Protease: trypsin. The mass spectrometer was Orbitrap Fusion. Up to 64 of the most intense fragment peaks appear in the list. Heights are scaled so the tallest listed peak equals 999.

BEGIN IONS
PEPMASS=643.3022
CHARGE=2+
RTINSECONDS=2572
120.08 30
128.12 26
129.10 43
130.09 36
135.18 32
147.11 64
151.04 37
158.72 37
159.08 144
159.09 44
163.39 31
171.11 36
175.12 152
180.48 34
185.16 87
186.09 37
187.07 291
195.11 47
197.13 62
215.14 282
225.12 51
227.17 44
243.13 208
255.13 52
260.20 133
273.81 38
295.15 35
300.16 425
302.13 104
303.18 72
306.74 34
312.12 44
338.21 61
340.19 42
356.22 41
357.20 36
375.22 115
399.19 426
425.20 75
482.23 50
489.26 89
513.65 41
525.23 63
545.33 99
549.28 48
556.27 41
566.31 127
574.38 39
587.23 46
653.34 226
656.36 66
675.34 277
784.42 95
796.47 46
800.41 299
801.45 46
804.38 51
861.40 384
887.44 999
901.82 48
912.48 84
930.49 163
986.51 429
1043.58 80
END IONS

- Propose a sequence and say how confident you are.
  (-17.03)-QEALGEWWQR 0.99

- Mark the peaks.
    159.09 immonium W
  175.12 y1
  303.18 y2
  312.12 b3
  425.20 b4
  482.23 b5
  489.26 y3
  675.34 y4
  804.38 y5
  861.40 y6

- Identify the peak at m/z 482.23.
  The peak at m/z 482.23 is assigned to b5, which represents the first 5 residues (QEALG), charge 1+.

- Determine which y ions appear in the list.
  y1, y2, y3, y4, y5 and y6.